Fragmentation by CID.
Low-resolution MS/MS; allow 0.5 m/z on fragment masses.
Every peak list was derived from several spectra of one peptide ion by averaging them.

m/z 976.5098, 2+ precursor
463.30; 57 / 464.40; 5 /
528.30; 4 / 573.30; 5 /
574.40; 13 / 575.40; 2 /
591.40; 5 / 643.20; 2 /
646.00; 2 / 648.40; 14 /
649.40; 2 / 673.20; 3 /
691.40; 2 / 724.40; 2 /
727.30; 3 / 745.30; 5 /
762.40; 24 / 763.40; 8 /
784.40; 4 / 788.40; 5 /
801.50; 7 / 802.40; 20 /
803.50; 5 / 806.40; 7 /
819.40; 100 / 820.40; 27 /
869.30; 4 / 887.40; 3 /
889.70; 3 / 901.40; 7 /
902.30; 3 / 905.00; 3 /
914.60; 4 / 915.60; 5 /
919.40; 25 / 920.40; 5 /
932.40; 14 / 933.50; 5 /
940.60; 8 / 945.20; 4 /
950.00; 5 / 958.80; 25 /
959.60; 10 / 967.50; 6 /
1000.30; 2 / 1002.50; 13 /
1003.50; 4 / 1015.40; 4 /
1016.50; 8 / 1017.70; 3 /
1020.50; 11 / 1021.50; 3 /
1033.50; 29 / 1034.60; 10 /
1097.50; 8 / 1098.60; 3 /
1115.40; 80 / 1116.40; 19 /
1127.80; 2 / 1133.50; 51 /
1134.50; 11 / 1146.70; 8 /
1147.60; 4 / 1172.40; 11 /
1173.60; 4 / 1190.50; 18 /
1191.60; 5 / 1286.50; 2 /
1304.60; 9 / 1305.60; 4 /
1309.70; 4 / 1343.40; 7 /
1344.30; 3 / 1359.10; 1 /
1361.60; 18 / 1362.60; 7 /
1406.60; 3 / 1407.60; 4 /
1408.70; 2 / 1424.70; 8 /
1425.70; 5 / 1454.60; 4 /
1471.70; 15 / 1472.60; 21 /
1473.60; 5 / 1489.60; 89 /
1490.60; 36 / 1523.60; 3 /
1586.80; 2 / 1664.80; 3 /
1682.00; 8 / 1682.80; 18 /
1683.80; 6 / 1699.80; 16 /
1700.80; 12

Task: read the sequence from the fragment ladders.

Converting the precursor at m/z 976.5098 (2+) to neutral mass gives 1951.005 Da.

Reading the y ions from the C-terminus, with water plus a proton (19.018) as the start:
y 463.30: +444.28 = an unresolved gap
y 591.40: +128.10 = K/Q
y 648.40: +57.00 = G
y 762.40: +114.00 = N
y 819.40: +57.00 = G
y 932.40: +113.00 = L/I
y 1033.50: +101.10 = T
y 1146.70: +113.20 = L/I
y 1309.70: +163.00 = Y
y 1424.70: +115.00 = D
From the last y ion to the whole peptide (MH+): 527.31 = an unresolved gap

b series, read from the N-terminus, beginning at a proton (1.007):
b 528.30: +527.29 = an unresolved gap
b 643.20: +114.90 = D
b 806.40: +163.20 = Y
b 919.40: +113.00 = L/I
b 1020.50: +101.10 = T
b 1133.50: +113.00 = L/I
b 1190.50: +57.00 = G
b 1304.60: +114.10 = N
b 1361.60: +57.00 = G
b 1489.60: +128.00 = K/Q
b 1586.80: +97.20 = P
b 1699.80: +113.00 = L/I
Remaining mass between the last b ion and MH+ - H2O: 234.20 = an unresolved gap

Combined: [527.29 Da]DYLTLGNG(K/Q)PL[234.20 Da]. These steps give only the mass of each gap. Each L may be isoleucine.

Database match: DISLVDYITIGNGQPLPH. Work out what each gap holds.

Gap 527.29 -> DISLV (527.296)
Gap 234.20 -> PH (234.112)
Its calculated mass is 1951.005 Da, and the precursor gives 1951.005.

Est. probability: 99%
Explained peaks: 819.40 = y_8+; 1489.60 = b_14+; 463.30 = y_4+; 1133.50 = b_10+; 1490.60 = b_14+ isotope; 1033.50 = y_10+; 820.40 = y_8+ isotope; 919.40 = b_8+; 762.40 = y_7+; 1472.60 = b_14-NH3+; 802.40 = y_8-NH3+; 1190.50 = b_11+; 1682.80 = b_16-NH3+; 1361.60 = b_13+; 1699.80 = b_16+; 1471.70 = b_14-H2O+; 648.40 = y_6+; 932.40 = y_9+; 1002.50 = b_9-H2O+; 1700.80 = b_16+ isotope; 1020.50 = b_9+; 1134.50 = b_10+ isotope; 1034.60 = y_10+ isotope; 1304.60 = b_12+; 1424.70 = y_13+; 1016.50 = y_10-NH3+; 1146.70 = y_11+; 763.40 = y_7+ isotope; 1362.60 = b_13+ isotope; 901.40 = b_8-H2O+; 806.40 = b_7+; 967.50 = parent-H2O++; 1683.80 = b_16-NH3+ isotope; 591.40 = y_5+; 1473.60 = b_14-NH3+ isotope; 464.40 = y_4+ isotope; 920.40 = b_8+ isotope; 933.50 = y_9+ isotope; 788.40 = b_7-H2O+; 745.30 = y_7-NH3+; 1425.70 = y_13+ isotope; 1191.60 = b_11+ isotope; 573.30 = y_5-H2O+; 803.50 = y_8-NH3+ isotope; 1309.70 = y_12+; 1015.40 = y_10-H2O+; 1407.60 = y_13-NH3+; 1003.50 = b_9-H2O+ isotope; 1147.60 = y_11+ isotope; 528.30 = b_5+; 1305.60 = b_12+ isotope; 1021.50 = b_9+ isotope; 1406.60 = y_13-H2O+; 902.30 = b_8-H2O+ isotope; 643.20 = b_6+; 649.40 = y_6+ isotope; 1286.50 = b_12-H2O+; 1586.80 = b_15+; 1408.70 = y_13-NH3+ isotope